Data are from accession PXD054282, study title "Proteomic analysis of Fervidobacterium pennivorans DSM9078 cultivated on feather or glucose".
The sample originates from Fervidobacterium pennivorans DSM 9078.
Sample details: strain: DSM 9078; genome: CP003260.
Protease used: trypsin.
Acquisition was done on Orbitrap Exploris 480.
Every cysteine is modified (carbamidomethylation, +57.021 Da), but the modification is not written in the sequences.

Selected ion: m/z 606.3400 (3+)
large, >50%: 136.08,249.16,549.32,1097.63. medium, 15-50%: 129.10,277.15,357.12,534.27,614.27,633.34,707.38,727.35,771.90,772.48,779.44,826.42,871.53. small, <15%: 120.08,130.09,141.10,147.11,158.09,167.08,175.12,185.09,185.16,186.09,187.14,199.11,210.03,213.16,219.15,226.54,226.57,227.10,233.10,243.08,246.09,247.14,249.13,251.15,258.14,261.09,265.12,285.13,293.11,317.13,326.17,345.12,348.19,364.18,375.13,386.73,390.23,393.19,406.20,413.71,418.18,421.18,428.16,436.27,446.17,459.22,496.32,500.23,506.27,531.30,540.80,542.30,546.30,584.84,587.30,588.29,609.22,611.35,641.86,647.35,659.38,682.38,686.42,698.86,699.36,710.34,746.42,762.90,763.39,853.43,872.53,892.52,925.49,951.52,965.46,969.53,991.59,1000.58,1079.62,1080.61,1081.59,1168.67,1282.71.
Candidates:
  HFGSANLVVLPADHLVK, probability 99%
Modified residues: none
Precursor error: -0.8 ppm
Matched intensity: 29%
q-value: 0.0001
Observed mass: 1815.998 Da
Peak identities:
m/z 120.08: imm F
m/z 129.10: y1-18
m/z 130.09: y1-17
m/z 147.11: y1
m/z 285.13: b2
m/z 364.18: b7^2
m/z 390.23: y7^2
m/z 413.71: b8^2
m/z 421.18: int. PADH
m/z 496.32: y4
m/z 500.23: b5
m/z 534.27: int. PADHL
m/z 611.35: y5
m/z 614.27: b6
m/z 633.34: int. PADHLV
m/z 682.38: y6
m/z 699.36: a7
m/z 727.35: b7
m/z 779.44: y7
m/z 826.42: b8
m/z 892.52: y8
m/z 925.49: b9
m/z 991.59: y9
Probably co-isolated: LYEMNAPEVIIRNEK, charge 3, m/z 606.99; its peaks: b2 277.15, b3 406.20, y4 546.30, y5 659.38, y7 871.53, y8 1000.58, y9 1097.63, y10 1168.67, y11 1282.71